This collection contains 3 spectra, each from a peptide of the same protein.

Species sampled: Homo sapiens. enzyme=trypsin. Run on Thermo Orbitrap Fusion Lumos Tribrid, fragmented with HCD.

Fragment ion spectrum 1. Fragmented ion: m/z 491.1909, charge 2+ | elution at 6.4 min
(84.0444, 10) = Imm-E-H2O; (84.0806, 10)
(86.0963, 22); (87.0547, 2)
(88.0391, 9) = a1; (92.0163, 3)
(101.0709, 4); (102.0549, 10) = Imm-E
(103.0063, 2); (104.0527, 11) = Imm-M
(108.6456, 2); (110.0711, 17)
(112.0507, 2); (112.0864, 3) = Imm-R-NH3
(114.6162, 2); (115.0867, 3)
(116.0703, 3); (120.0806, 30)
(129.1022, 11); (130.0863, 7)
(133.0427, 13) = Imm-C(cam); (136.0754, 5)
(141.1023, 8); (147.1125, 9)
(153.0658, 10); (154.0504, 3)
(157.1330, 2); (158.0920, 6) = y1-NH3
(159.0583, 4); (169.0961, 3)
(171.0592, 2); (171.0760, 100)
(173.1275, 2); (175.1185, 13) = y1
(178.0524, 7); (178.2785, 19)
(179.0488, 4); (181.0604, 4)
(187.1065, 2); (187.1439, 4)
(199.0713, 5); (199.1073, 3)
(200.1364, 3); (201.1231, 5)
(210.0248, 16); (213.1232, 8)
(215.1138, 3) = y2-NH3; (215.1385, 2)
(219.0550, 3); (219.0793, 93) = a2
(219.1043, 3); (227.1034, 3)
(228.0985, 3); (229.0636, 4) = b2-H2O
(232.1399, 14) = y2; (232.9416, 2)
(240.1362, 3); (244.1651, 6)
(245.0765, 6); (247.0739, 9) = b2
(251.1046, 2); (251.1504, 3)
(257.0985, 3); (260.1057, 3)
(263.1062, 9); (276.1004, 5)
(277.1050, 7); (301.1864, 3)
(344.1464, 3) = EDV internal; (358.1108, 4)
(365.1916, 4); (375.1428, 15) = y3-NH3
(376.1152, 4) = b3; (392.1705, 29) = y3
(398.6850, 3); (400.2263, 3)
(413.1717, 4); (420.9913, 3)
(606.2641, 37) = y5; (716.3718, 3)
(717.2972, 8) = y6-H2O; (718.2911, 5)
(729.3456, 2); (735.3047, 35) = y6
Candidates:
1) DMEDVC[Carbamidomethyl]GR (very likely, 95%)

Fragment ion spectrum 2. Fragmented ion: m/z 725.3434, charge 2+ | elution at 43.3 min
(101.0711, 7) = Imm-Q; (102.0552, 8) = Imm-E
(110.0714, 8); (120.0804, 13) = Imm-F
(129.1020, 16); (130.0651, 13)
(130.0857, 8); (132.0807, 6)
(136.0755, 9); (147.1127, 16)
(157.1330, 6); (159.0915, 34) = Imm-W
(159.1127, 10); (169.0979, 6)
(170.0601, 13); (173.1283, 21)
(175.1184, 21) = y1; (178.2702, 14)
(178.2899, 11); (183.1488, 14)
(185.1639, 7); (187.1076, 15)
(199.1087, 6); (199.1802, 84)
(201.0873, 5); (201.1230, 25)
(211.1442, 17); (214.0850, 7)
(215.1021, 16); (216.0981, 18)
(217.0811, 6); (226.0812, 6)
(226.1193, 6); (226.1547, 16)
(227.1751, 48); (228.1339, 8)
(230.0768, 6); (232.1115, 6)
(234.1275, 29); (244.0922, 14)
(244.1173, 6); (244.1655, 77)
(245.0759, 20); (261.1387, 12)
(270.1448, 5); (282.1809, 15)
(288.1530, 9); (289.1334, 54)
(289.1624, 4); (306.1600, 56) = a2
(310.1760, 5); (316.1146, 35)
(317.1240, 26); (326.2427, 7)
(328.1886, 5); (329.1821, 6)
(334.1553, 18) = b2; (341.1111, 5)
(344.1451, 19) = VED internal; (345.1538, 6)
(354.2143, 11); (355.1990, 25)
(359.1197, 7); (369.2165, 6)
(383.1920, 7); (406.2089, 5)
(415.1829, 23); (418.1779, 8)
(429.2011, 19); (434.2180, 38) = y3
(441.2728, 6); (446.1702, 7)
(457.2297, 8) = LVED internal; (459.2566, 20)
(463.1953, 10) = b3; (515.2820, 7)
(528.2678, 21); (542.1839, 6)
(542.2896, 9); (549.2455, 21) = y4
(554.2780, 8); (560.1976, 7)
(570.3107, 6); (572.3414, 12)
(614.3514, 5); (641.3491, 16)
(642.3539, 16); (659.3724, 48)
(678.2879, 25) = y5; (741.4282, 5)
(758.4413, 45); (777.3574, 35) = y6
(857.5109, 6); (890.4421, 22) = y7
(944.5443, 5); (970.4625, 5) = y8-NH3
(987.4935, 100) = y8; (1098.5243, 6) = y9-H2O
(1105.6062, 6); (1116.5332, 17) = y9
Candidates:
1) WFEPLVEDMQR (near certain, 99%)

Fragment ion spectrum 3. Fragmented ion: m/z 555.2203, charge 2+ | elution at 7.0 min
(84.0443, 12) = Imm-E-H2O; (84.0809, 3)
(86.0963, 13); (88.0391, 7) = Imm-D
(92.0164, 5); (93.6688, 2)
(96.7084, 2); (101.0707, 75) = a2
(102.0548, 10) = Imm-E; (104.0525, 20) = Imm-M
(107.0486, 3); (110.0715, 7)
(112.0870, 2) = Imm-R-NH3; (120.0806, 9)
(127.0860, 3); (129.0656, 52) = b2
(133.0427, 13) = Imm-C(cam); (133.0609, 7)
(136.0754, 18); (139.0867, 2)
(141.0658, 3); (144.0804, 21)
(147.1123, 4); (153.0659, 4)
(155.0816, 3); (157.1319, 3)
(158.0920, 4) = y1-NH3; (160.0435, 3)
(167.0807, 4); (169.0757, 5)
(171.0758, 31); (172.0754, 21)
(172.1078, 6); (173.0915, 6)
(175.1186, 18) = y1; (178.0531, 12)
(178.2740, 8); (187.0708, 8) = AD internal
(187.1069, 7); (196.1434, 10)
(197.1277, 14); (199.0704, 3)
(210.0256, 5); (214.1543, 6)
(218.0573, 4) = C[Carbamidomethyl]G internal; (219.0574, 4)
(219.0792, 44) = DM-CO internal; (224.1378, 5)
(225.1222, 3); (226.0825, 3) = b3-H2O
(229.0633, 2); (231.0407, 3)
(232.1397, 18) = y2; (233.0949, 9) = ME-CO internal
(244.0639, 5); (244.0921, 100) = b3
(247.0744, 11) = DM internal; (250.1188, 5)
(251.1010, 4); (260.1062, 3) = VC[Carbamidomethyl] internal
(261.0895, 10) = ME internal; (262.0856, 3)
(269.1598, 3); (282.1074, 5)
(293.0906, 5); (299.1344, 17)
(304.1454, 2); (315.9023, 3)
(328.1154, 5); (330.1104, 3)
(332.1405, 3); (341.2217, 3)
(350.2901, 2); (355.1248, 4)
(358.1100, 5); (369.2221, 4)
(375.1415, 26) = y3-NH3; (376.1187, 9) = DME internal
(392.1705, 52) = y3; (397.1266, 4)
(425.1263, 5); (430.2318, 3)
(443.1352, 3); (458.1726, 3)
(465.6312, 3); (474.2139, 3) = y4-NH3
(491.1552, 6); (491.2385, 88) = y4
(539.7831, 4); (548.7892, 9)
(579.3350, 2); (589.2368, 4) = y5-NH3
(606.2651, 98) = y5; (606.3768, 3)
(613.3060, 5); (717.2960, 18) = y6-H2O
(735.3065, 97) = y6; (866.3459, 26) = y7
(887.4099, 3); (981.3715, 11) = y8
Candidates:
1) GADMEDVC[Carbamidomethyl]GR (near certain, 99%)

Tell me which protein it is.
Apolipoprotein E (APOE, P02649).

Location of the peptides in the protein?
GADMEDVCGR (123-132), DMEDVCGR (125-132), WFEPLVEDMQR (282-292).

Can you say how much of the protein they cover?
Coverage by residue: 21 of 317 (7%).